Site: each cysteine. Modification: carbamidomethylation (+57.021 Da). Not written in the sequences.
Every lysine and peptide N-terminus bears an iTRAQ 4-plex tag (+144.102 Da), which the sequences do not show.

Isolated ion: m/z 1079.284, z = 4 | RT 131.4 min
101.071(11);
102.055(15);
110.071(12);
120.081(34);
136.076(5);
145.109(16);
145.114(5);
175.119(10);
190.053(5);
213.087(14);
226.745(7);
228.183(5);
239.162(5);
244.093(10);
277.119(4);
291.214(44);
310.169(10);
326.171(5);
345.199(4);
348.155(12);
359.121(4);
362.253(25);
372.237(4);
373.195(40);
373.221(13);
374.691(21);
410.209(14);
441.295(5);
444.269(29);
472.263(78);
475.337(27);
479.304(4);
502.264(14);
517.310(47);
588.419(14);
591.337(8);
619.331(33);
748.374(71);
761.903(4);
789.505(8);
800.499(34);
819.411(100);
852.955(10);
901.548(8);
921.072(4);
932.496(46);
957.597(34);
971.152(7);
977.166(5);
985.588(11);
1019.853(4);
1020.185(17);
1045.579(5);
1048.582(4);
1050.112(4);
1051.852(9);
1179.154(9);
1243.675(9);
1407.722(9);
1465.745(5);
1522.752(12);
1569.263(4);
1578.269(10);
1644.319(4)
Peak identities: 291.214 is y1 +K | 517.310 is y3 +PE | 789.505 is y4 +K | 957.597 is y6 +PA | 479.304 is y6++ | 921.072 is y12++ | 985.588 is y13++ +E | 1050.112 is y14++ +E | 1179.154 is y16++ +EE | 1243.675 is y17++ +E | 971.152 is y20+++ +S(+79.97)EE | 373.195 is b3 +GGN | 472.263 is b4 +V | 619.331 is b5 +F | 748.374 is b6 +E | 819.411 is b7 +A | 932.496 is b8 +L | 1045.579 is b9 +I | 345.199 is a3 | 444.269 is a4 | 591.337 is a5 | 244.093 is int. QD | 277.119 is int. FE | 348.155 is int. FEA | 359.121 is int. QDD | 441.295 is int. KPA | 101.071 is imm. Q | 102.055 is imm. E | 120.081 is imm. F | 145.109 is whole tag
ID: GGNVFEALIQDDS(+79.97)EEEEEEEENRVLKPAKPEK
Reliability: 99%
Chemical formula: C171[13C]12H294N45[15N]4O68P; Theoretical neutral mass: 4313.1075 Da; Share of listed intensity explained: 67%; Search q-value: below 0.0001; Protein match: ATP-binding cassette sub-family F member 1 (Abcf1, Q6P542); Precursor neutral mass: 4313.107 Da; Order taken from the database: G1-N3, Q10-D12, S13-E15, E21-K26, P27-A28, P30-E31

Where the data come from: Sample origin: Mus musculus. Experimental condition: material: primary astrocytes; extract: singly phosphorylated peptides; fraction: 2. The enzyme used for digestion was trypsin. Mass spectrometer used: Q Exactive.